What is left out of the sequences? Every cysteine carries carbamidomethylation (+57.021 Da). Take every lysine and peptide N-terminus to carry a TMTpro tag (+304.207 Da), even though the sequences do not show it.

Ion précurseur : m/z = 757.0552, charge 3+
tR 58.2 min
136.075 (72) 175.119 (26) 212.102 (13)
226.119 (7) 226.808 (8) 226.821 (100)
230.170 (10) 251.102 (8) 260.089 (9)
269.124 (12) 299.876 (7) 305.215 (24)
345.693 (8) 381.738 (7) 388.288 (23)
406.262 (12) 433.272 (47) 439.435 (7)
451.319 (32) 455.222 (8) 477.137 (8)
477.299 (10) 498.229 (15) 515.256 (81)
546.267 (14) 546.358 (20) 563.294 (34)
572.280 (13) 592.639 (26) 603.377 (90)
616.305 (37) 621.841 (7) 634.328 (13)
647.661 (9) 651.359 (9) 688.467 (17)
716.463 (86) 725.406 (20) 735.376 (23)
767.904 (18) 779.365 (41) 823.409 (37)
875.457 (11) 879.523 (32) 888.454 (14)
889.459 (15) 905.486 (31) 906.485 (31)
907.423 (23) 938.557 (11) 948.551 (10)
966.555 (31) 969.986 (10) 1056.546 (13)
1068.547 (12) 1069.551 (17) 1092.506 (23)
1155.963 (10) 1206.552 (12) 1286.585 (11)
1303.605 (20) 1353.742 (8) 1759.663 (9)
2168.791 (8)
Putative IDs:
#1 QIGIYSPNGQQYTPQDR - 99%
Modified residues: only the fixed ones
Precursor error: -1.0 ppm
Share of listed intensity explained: 54%
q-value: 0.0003
Measured neutral mass: 2268.144 Da
Order not shown by the fragments: G9-Q10, P14-D16
Peaks accounted for:
136.075 (72)(Imm-Y) 175.119 (26)(y1) 212.102 (13)(internal PN)
226.119 (7)(internal PQ) 226.808 (8)(unassigned) 226.821 (100)(unassigned)
230.170 (10)(unassigned) 251.102 (8)(internal YS) 260.089 (9)(unassigned)
269.124 (12)(internal PNG) 299.876 (7)(unassigned) 305.215 (24)(cleaved tag)
345.693 (8)(unassigned) 381.738 (7)(unassigned) 388.288 (23)(unassigned)
406.262 (12)(unassigned) 433.272 (47)(b1) 439.435 (7)(unassigned)
451.319 (32)(unassigned) 455.222 (8)(unassigned) 477.137 (8)(unassigned)
477.299 (10)(unassigned) 498.229 (15)(y4-NH3) 515.256 (81)(y4)
546.267 (14)(unassigned) 546.358 (20)(b2) 563.294 (34)(unassigned)
572.280 (13)(unassigned) 592.639 (26)(unassigned) 603.377 (90)(b3)
616.305 (37)(y5) 621.841 (7)(unassigned) 634.328 (13)(unassigned)
647.661 (9)(unassigned) 651.359 (9)(unassigned) 688.467 (17)(a4)
716.463 (86)(b4) 725.406 (20)(unassigned) 735.376 (23)(unassigned)
767.904 (18)(unassigned) 779.365 (41)(y6) 823.409 (37)(unassigned)
875.457 (11)(unassigned) 879.523 (32)(b5) 888.454 (14)(unassigned)
889.459 (15)(unassigned) 905.486 (31)(unassigned) 906.485 (31)(unassigned)
907.423 (23)(y7) 938.557 (11)(a6) 948.551 (10)(b6-H2O)
966.555 (31)(b6) 969.986 (10)(unassigned) 1056.546 (13)(unassigned)
1068.547 (12)(unassigned) 1069.551 (17)(unassigned) 1092.506 (23)(y9)
1155.963 (10)(unassigned) 1206.552 (12)(y10) 1286.585 (11)(y11-NH3)
1303.605 (20)(y11) 1353.742 (8)(unassigned) 1759.663 (9)(unassigned)
2168.791 (8)(unassigned)

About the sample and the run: The digest was prepared with trypsin. Data acquired on Orbitrap Fusion Lumos.